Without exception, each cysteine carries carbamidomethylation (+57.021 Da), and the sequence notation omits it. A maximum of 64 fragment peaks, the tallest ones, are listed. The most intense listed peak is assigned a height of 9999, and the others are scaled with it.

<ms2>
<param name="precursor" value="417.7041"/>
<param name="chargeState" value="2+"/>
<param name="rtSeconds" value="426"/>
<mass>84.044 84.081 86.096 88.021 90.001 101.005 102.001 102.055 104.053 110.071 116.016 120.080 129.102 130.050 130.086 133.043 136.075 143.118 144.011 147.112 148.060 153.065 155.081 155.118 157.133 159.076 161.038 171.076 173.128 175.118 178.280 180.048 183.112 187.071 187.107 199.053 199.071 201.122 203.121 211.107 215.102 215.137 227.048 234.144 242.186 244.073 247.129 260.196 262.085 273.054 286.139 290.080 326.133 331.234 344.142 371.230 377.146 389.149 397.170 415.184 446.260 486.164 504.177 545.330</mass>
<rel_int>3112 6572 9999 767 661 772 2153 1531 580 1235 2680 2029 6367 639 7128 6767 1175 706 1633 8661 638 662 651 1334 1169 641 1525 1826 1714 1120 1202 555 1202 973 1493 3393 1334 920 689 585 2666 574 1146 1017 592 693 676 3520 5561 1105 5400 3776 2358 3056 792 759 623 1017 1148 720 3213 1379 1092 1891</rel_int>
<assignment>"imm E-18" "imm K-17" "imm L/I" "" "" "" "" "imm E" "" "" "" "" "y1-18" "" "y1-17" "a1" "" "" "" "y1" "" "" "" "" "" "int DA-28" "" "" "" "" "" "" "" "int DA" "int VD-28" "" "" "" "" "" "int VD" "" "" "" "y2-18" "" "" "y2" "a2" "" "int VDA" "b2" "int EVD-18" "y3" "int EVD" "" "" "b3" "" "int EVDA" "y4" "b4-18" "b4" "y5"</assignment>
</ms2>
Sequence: CEVDALK (very high, 98%)
Modifications: only the fixed ones | Cleavages seen: 5 of 6 | Source protein: Vimentin (VIM, P08670) | Position in protein: 328-334 | Organism: Homo sapiens | Measured neutral mass: 833.394 Da | Specificity: one end was not made by the enzyme | Order not fixed by the main ion series: C1-E2

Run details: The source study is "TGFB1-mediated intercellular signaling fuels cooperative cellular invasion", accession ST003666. Source species: Homo sapiens. The sample: material: conditioned medium; strain: follower subpopulation. The peptides come from proteins digested with trypsin. Instrument used: Thermo Orbitrap Fusion Lumos Tribrid. Fragmentation used: HCD.